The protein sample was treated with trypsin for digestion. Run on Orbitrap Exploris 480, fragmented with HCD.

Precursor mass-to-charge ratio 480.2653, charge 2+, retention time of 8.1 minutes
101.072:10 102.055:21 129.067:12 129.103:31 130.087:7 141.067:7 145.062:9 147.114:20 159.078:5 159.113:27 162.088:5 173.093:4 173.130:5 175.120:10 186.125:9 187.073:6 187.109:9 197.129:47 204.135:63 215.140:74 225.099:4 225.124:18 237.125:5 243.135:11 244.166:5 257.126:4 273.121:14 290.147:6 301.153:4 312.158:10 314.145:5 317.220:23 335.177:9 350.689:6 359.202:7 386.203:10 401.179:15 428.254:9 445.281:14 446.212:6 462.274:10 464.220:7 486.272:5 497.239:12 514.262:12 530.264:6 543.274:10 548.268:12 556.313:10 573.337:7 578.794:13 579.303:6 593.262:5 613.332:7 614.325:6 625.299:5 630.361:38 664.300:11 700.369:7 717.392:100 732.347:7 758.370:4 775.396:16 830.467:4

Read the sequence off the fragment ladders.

The precursor, m/z 480.2653 with charge state 2+, has neutral mass 958.516 Da.

y ions read from the C-terminal end; the starting point is water plus a proton (19.018):
y1 147.114: +128.096 = K
y2 204.135: +57.021 = G
y3 317.220: +113.085 = L/I
y4 445.281: +128.061 = Q
y5 573.337: +128.056 = Q
y6 630.361: +57.024 = G
y7 717.392: +87.031 = S
Remainder from the last y ion to MH+: 242.13 = a mass that would fit E + L/I, or K + N

Putting the steps together: [242.13 Da]SGQQLGK. This is not a full sequence. Any L could be I.

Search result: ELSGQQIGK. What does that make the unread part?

- EL: calculated 242.127, observed 242.13
The peptide's calculated mass is 958.508 Da.

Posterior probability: 99%
Peaks accounted for: immonium Q 101.072; a1 102.055; y1-H2O 129.103; y1-NH3 130.087; SG internal 145.062; y1 147.114; y2-H2O 186.125; y2-NH3 187.109; y2 204.135; a2 215.140; b2-H2O 225.124; b2 243.135; QQ internal 257.126; SGQ internal 273.121; b3-H2O 312.158; GQQ internal 314.145; y3 317.220; y7-NH3²⁺ 350.689; y7²⁺ 359.202; LSGQ internal 386.203; SGQQ internal 401.179; y4-NH3 428.254; y4 445.281; b5-H2O 497.239; y5-NH3 556.313; y5 573.337; y6-NH3 613.332; b6-H2O 625.299; y6 630.361; y7-NH3 700.369; y7 717.392
Another precursor seems to contribute: AGEETGKRTEPVAEEMGK/4 at m/z 480.49, with b2 129.067; y3 335.177; y4 464.220; y5 593.262; y6 664.300